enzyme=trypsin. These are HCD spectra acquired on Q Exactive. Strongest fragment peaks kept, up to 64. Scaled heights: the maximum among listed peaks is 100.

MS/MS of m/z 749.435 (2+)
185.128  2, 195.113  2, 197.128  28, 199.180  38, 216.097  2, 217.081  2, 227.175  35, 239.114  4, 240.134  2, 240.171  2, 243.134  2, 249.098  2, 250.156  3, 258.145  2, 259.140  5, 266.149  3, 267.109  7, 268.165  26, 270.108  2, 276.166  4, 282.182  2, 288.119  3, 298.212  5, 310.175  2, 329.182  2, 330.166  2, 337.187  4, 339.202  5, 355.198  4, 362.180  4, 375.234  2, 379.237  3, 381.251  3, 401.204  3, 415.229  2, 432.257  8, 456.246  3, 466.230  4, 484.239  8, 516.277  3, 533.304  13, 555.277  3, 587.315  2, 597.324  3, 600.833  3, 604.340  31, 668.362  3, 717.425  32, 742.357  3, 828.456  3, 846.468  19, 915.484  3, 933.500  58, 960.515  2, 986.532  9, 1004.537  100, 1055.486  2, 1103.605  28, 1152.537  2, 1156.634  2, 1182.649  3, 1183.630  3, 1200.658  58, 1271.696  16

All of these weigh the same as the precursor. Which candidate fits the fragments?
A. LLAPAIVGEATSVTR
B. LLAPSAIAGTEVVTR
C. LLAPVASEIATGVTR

C, sequence LLAPVASEIATGVTR.

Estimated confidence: firm, 99%
Assigned peaks: y2 = 276.166, y3 = 375.234, y4 = 432.257, y5 = 533.304, y6 = 604.340, y7 = 717.425, y8 = 846.468, y9 = 933.500, y10 = 1004.537, y11 = 1103.605, y12 = 1200.658, y12^2 = 600.833, y13 = 1271.696, b2 = 227.175, b3 = 298.212, y2-NH3 = 259.140, y4-NH3 = 415.229, y5-NH3 = 516.277, y6-NH3 = 587.315, y8-H2O = 828.456, y9-H2O = 915.484, y10-H2O = 986.532, y12-H2O = 1182.649, y12-NH3 = 1183.630, a2 = 199.180, internal LA = 185.128, internal PV = 197.128, internal SE = 217.081, internal VAS-H2O = 240.134, internal EI = 243.134, internal VAS = 258.145, internal APV = 268.165, internal ASE-H2O = 270.108, internal LAP = 282.182, internal ASE = 288.119, internal ATGV = 329.182, internal SEI = 330.166, internal APVA = 339.202, internal PVAS = 355.198, internal LAPV = 381.251, internal ASEI = 401.204, internal PVASE = 484.239, internal PVASEI = 597.324